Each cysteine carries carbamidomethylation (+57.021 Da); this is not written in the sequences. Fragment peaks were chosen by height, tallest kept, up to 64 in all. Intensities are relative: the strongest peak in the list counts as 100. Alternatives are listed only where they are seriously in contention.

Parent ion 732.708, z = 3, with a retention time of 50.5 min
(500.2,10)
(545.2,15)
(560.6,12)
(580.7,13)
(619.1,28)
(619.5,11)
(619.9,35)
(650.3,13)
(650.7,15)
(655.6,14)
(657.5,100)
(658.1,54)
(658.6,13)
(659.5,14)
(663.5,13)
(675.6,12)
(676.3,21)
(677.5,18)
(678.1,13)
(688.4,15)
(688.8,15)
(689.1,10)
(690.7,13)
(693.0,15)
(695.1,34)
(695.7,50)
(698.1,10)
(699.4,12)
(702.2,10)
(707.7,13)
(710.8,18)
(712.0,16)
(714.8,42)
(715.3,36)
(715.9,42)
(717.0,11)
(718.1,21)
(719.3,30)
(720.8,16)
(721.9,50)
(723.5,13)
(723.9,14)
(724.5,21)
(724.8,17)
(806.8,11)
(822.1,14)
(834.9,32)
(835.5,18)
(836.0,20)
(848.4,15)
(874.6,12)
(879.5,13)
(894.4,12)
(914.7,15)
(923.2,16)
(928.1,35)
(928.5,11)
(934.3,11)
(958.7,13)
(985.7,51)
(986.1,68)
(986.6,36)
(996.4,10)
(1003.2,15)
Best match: LLDWGEEGHRSEAEIVSLR (0.98)
Modifications: none; Elemental formula: C95H150N28O32; Theoretical neutral mass: 2195.0971 Da; Explained intensity: 19%; Cleavages seen: 5 of 18; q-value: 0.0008; Organism: Arabidopsis thaliana
Fragment annotation:
mz,ion
580.7,y10^2
657.5,y17^3
695.1,y18^3
834.9,y15^2
928.1,y16^2
985.7,y17^2

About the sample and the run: The sample is from Arabidopsis thaliana. Peptides were produced with trypsin as the protease. Spectra were recorded on Orbitrap Fusion using CID fragmentation. Low-resolution MS/MS; allow 0.5 m/z on fragment masses.